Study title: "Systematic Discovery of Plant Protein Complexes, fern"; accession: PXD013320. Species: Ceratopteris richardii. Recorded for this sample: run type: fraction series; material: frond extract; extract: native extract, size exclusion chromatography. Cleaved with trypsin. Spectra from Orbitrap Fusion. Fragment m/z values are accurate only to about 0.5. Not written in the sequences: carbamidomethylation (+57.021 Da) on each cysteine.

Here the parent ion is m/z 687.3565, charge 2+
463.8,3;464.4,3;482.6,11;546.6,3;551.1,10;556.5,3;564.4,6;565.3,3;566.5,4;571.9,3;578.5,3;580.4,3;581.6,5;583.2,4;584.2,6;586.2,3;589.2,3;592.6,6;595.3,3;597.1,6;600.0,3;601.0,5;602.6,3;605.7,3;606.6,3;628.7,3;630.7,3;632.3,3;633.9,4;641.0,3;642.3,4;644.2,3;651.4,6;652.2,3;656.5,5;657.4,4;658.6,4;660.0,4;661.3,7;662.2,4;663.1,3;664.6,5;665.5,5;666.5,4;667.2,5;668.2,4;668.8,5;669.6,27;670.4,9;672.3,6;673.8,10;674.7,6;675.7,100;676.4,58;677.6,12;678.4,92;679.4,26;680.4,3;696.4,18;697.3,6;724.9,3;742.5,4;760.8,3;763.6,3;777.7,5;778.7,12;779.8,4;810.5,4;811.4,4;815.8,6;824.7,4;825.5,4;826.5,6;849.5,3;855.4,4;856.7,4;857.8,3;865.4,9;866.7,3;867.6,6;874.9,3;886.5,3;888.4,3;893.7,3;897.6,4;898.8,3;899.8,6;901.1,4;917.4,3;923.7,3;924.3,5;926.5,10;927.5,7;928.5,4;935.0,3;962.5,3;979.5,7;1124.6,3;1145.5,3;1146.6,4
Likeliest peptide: NIQQLVNPGYEV
Confidence: 85%
Not ruled out: none close
Elemental formula: C61H96N16O20 | Precursor mass error: -0.2 ppm | Explained intensity: 4% | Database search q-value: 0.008 | Protein match: fructose-bisphosphatase (KP509_15G024400, A0A8T2T5I1) | Position in protein: 397-408 | Organism: Ceratopteris richardii | Neutral mass: 1372.698 Da | Order not shown by the fragments: N1-I2, Q3-V6, P8-V12
Assignments: {"696.4": "b6", "697.3": "b6 isotope", "810.5": "b7", "1146.6": "y10"}